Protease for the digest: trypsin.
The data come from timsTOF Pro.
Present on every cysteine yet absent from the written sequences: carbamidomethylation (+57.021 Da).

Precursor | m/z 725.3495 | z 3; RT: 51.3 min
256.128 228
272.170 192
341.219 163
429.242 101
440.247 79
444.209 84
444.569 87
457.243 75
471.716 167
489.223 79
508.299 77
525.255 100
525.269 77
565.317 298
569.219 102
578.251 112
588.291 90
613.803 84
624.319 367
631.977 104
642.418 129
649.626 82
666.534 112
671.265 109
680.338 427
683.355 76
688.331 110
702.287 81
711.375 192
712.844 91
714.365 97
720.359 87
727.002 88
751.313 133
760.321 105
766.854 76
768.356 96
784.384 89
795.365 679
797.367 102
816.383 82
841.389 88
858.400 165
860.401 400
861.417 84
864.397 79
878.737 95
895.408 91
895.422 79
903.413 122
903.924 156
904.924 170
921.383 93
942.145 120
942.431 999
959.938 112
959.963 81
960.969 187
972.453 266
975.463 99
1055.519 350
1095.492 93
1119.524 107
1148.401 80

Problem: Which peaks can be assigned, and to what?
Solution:
m/z 272.170: y2 +PR
m/z 508.299: y4 +VH
m/z 565.317: y5 +G
m/z 680.338: y6 +D
m/z 795.365: y7 +D
m/z 942.431: y8 +F
m/z 471.716: y8²⁺
m/z 1055.519: y9 +I
m/z 766.854: y13²⁺
m/z 816.383: y14²⁺ +V
m/z 903.413: y16²⁺ +SS
m/z 959.963: y17²⁺ +I
m/z 256.128: b3 +SPA
m/z 858.400: b9
m/z 972.453: b10 +N
m/z 1119.524: b11 +F
m/z 525.269: b6-H2O
m/z 624.319: b7-H2O
m/z 711.375: b8-H2O

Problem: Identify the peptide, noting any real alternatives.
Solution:
- SPAISSVSENFIFDDGVHPR [0.99]

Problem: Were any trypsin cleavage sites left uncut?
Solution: None were missed.